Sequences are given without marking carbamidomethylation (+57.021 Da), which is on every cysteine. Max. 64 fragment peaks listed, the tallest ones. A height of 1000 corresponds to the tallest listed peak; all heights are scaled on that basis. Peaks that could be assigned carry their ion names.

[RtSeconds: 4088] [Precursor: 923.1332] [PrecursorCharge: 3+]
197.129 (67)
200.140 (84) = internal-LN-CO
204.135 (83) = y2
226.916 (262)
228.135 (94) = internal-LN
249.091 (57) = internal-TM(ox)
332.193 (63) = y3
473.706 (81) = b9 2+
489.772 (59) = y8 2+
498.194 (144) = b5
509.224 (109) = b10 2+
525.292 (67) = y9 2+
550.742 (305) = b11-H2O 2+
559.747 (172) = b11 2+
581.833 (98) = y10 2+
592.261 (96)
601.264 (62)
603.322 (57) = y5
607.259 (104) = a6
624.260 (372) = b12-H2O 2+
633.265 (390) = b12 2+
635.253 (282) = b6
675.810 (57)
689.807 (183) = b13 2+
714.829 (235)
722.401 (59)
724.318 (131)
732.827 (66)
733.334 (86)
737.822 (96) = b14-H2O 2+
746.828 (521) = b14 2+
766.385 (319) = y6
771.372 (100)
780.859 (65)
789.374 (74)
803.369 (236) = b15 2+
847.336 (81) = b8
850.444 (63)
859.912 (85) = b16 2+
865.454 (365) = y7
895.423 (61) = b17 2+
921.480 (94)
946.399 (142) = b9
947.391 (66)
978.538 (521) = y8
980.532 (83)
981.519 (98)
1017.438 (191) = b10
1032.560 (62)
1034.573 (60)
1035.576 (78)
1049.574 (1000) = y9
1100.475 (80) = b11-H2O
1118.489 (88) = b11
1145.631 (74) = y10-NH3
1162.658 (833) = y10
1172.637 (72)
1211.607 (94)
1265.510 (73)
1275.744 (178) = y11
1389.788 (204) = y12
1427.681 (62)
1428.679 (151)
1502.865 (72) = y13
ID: TSGHDHPDVATM(ox)LNILALVYRDQGK [0.99]
Modified residues: oxidation on M12; Theoretical neutral mass: 2766.3759 Da; Share of listed intensity explained: 77%; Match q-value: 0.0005; Neutral mass: 2766.378 Da

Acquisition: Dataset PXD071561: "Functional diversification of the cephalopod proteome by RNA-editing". The sample comes from Doryteuthis pealeii. Protease used: trypsin. Acquired on Orbitrap Exploris 480 with HCD.